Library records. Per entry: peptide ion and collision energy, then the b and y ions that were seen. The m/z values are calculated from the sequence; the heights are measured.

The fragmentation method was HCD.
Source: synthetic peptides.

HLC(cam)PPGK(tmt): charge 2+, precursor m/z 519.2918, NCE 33
627.403|100.0 (y4)
251.150|66.0 (b2)
787.433|59.0 (y5)
530.350|33.0 (y3)
411.181|26.0 (b3)
314.205|23.0 (y4²⁺)
376.276|21.0 (y1)
394.220|7.0 (y5²⁺)
433.297|7.0 (y2)
900.517|5.0 (y6)

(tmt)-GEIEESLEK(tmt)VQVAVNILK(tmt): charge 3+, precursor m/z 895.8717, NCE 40
376.276|100.0 (y1)
850.977|72.0 (b11²⁺)
489.360|51.0 (y2)
737.414|48.0 (b9²⁺)
900.511|38.0 (b12²⁺)
416.234|35.0 (b2)
787.404|35.0 (b5)
1042.586|35.0 (b15²⁺)
716.487|34.0 (y4)
786.948|33.0 (b10²⁺)
1116.562|31.0 (b8)
658.361|28.0 (b4)
874.436|27.0 (b6)
886.592|27.0 (y6)
936.030|27.0 (b13²⁺)
815.555|22.0 (y5)
602.444|18.0 (y3)
1113.719|18.0 (y8)
529.318|17.0 (b3)
985.661|17.0 (y7)
987.520|14.0 (b7)
785.526|10.0 (y10²⁺)
1212.788|10.0 (y9)
287.192|9.0 (b1)
1099.128|7.0 (b16²⁺)
1014.627|5.0 (y14²⁺)

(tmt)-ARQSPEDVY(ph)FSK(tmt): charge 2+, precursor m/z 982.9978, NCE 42
1013.521|100.0 (b7)
376.276|69.0 (y1)
457.308|54.0 (b2)
463.308|54.0 (y2)
610.376|31.0 (y3)
507.264|30.0 (b7²⁺)
301.207|26.0 (b1)
898.494|23.0 (b6)
952.474|21.0 (y5)
672.399|17.0 (b4)
585.367|16.0 (b3)
853.406|12.0 (y4)
556.799|8.0 (b8²⁺)
1067.501|4.0 (y6)
1293.597|4.0 (y8)
1112.590|3.0 (b8)

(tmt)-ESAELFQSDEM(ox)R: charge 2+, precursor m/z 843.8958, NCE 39
646.325|100.0 (b4)
759.409|69.8 (b5)
359.213|67.7 (b1)
175.119|58.3 (y1)
446.245|36.5 (b2)
517.282|31.2 (b3)
906.477|31.2 (b6)
1236.595|18.8 (b9)
1034.536|13.5 (b7)
322.154|12.5 (y2)
451.197|11.5 (y3)
1121.568|4.2 (b8)
1365.637|4.2 (b10)
653.256|1.0 (y5)

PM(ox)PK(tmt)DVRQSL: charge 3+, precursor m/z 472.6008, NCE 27
586.353|100.0 (y8²⁺)
245.095|22.0 (b2)
602.362|9.0 (y5)
659.871|8.0 (y9²⁺)
407.720|6.0 (b5²⁺)
717.389|2.0 (y6)
350.207|1.0 (b4²⁺)
457.254|1.0 (b6²⁺)
503.294|1.0 (y4)
537.827|1.0 (y7²⁺)

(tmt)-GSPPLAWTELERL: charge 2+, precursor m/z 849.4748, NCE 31
374.224|100.0 (b2)
752.450|47.0 (b6)
783.927|38.0 (b12²⁺)
662.867|34.0 (y11²⁺)
1324.726|31.0 (y11)
288.203|28.0 (y2)
287.192|27.0 (b1)
530.330|18.0 (y4)
681.413|16.0 (b5)
1227.673|12.0 (y10)
614.340|11.0 (y10²⁺)
938.530|11.0 (b7)
1411.758|11.0 (y12)
760.420|10.0 (y6)
1168.620|10.0 (b9)
946.499|8.0 (y7)
1017.536|8.0 (y8)
417.246|5.0 (y3)
1410.747|5.0 (b11)
659.372|4.0 (y5)
1039.577|4.0 (b8)
471.276|3.0 (b3)
1130.620|3.0 (y9)
1281.704|3.0 (b10)
132.102|1.0 (y1)

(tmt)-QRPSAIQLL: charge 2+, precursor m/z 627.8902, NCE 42
505.801|100.0 (b7²⁺)
441.772|34.0 (b6²⁺)
385.230|30.0 (b5²⁺)
882.536|18.0 (b6)
132.102|15.0 (y1)
769.452|15.0 (b5)
741.451|14.0 (y7)
1010.594|13.0 (b7)
245.186|11.0 (y2)
514.330|10.0 (b2)
349.711|8.0 (b4²⁺)
358.229|8.0 (b1)
562.343|8.0 (b8²⁺)
698.415|3.0 (b4)
897.552|2.0 (y8)

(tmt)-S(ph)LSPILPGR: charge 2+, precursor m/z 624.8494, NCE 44
329.193|100.0 (y3)
175.119|86.0 (y1)
652.414|45.0 (y6)
442.277|25.0 (y4)
739.446|23.0 (y7)
397.169|22.0 (b1)
852.530|14.0 (y8)
597.285|8.0 (b3)
232.140|7.0 (y2)
555.361|6.0 (y5)
807.422|6.0 (b5)
326.711|4.0 (y6²⁺)
920.506|1.0 (b6)

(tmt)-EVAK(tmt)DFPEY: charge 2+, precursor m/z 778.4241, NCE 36
501.305|100.0 (b5²⁺)
574.839|24.0 (b6²⁺)
687.887|19.0 (b8²⁺)
359.213|16.0 (b1)
1001.603|16.0 (b5)
458.281|10.0 (b2)
408.177|7.0 (y3)
529.318|7.0 (b3)
1197.635|7.0 (y8)
443.792|6.0 (b4²⁺)
623.366|6.0 (b7²⁺)
1098.567|5.0 (y7)
1148.672|5.0 (b6)
1027.530|4.0 (y6)
555.245|3.0 (y4)
886.576|2.0 (b4)

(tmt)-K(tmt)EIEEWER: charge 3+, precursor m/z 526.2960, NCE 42
175.119|100.0 (y1)
544.324|57.0 (b5²⁺)
479.802|52.0 (b4²⁺)
358.739|45.0 (b2²⁺)
490.241|28.0 (y3)
415.281|19.0 (b3²⁺)
619.283|19.0 (y4)
748.326|11.0 (y5)
861.410|11.0 (y6)
294.218|10.0 (b1²⁺)
701.885|10.0 (b7²⁺)
990.453|9.0 (y7)
304.162|8.0 (y2)
637.363|7.0 (b6²⁺)
1087.640|6.0 (b5)
716.471|4.0 (b2)
958.597|4.0 (b4)
587.428|2.0 (b1)

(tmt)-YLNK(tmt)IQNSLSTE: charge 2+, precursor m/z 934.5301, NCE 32
710.422|100.0 (b8²⁺)
766.964|73.0 (b9²⁺)
810.480|64.0 (b10²⁺)
666.906|50.0 (b7²⁺)
609.884|32.0 (b6²⁺)
393.234|23.0 (b1)
861.004|18.0 (b11²⁺)
506.318|13.0 (b2)
977.618|13.0 (b4)
1090.703|12.0 (b5)
620.361|8.0 (b3)
1218.761|8.0 (b6)
1362.743|7.0 (y10)
1475.827|7.0 (y11)
249.108|6.0 (y2)
1332.804|6.0 (b7)
1248.700|4.0 (y9)
1419.836|4.0 (b8)
148.060|3.0 (y1)
336.140|2.0 (y3)
778.358|2.0 (y7)
1532.920|2.0 (b9)
449.224|1.0 (y4)
1619.952|1.0 (b10)

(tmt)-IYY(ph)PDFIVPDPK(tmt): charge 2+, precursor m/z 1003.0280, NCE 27
473.328|100.0 (y2)
1532.728|34.0 (b10)
685.408|22.0 (y4)
1320.648|19.0 (b8)
749.347|10.0 (b3)
961.427|10.0 (b5)
343.254|9.0 (b1)
376.276|7.0 (y1)
1221.579|6.0 (b7)
784.477|5.0 (y5)
1044.629|5.0 (y7)
506.318|3.0 (b2)
1256.709|3.0 (y9)
1108.495|2.0 (b6)

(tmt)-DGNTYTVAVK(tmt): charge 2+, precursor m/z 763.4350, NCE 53
345.197|100.0 (b1)
516.262|90.0 (b3)
617.309|55.0 (b4)
376.276|50.0 (y1)
402.219|38.0 (b2)
780.373|34.0 (b5)
881.420|14.0 (b6)
546.381|13.0 (y3)
475.344|12.0 (y2)